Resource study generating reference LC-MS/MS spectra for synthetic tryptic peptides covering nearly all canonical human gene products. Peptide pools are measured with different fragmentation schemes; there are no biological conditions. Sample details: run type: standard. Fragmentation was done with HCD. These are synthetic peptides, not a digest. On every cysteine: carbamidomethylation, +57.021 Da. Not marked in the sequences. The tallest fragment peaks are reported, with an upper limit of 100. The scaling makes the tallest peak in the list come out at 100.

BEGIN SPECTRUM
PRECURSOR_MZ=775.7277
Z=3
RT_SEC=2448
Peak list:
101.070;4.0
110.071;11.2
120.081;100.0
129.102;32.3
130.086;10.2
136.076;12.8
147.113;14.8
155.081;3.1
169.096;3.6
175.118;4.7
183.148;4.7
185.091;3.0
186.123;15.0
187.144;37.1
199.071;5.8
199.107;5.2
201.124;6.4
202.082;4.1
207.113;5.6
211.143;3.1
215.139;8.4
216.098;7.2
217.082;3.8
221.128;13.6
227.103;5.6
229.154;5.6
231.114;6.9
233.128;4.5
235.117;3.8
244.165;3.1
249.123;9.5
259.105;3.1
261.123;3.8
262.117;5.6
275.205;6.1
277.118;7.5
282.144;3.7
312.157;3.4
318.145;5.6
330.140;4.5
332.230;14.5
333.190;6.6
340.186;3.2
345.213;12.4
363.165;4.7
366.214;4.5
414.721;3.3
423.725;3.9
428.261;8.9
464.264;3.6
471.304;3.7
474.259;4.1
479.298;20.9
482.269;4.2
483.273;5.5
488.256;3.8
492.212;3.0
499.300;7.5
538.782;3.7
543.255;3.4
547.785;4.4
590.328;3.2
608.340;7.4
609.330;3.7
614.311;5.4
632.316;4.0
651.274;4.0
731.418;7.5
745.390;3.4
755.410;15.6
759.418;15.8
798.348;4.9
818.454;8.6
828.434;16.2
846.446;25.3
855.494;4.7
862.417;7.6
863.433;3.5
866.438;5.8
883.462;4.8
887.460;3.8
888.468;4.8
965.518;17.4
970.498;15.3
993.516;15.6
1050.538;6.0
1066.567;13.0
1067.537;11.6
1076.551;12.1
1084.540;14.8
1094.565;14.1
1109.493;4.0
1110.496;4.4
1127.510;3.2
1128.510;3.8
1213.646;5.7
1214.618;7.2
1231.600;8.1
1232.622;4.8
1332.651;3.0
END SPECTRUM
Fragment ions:
147.113	y1
275.205	y2
332.230	y3
479.298	y4
608.340	y5
755.410	y6
883.462	y7
970.498	y8
1084.540	y9
1231.600	y10
1332.651	y11
215.139	b2
428.261	b4
499.300	b5
759.418	b7
846.446	b8
423.725	b8²⁺
993.516	b9
1094.565	b10
547.785	b10²⁺
129.102	y1-H2O
130.086	y1-NH3
590.328	y5-H2O
866.438	y7-NH3
482.269	b5-NH3
828.434	b8-H2O
414.721	b8-H2O²⁺
488.256	b9-H2O²⁺
1076.551	b10-H2O
538.782	b10-H2O²⁺
187.144	a2
244.165	a3
471.304	a5
731.418	a7
818.454	a8
965.518	a9
1066.567	a10
169.096	internal AP
186.123	internal GK
202.082	internal NS
216.098	internal SQ
221.128	internal FT-CO
231.114	internal FT-H2O
233.128	internal PY-CO
249.123	internal FT
259.105	internal FE-H2O
261.123	internal PY
262.117	internal FN
277.118	internal FE
330.140	internal NSQ
333.190	internal FGK
363.165	internal TFN
492.212	internal SQFE
101.070	imm(Q)
120.081	imm(F)
136.076	imm(Y)
Interpretation: TLGRAPYSFTFNSQFEFGKK 99%
Modified residues: none; Chemical formula: C109H157N27O30; Precursor error: +1.0 ppm; Matched intensity: 74%; Precursor neutral mass: 2324.161 Da